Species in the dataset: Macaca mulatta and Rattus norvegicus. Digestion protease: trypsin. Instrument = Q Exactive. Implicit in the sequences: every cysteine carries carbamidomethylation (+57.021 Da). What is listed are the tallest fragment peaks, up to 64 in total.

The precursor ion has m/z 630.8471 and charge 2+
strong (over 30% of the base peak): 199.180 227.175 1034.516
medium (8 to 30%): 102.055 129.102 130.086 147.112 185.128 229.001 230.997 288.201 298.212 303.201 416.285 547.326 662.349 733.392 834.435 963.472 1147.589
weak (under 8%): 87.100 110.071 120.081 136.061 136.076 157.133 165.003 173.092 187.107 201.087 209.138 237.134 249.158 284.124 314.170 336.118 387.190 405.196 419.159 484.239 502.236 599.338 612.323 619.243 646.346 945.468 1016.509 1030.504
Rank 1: LLAETADMIGVK
Posterior probability: 0.99
Molecular formula: C55H97N13O18S
Precursor mass error: +0.1 ppm
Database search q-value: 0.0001
Measured neutral mass: 1259.680 Da
Residues whose order the peaks leave open: G10-V11
What each peak is:
199.180 a2
1034.516 y10
227.175 b2
834.435 y8
303.201 y3
963.472 y9
129.102 y1-H2O
733.392 y7
416.285 y4
547.326 y5
662.349 y6
147.112 y1
1147.589 y11
298.212 b3
102.055 imm E
130.086 y1-NH3
185.128 internal-LA
201.087 internal-AE
1016.509 y10-H2O
173.092 internal-TA
599.338 b6
945.468 y9-H2O
419.159 internal-TADM
157.133 internal-LA-CO
314.170 internal-LAE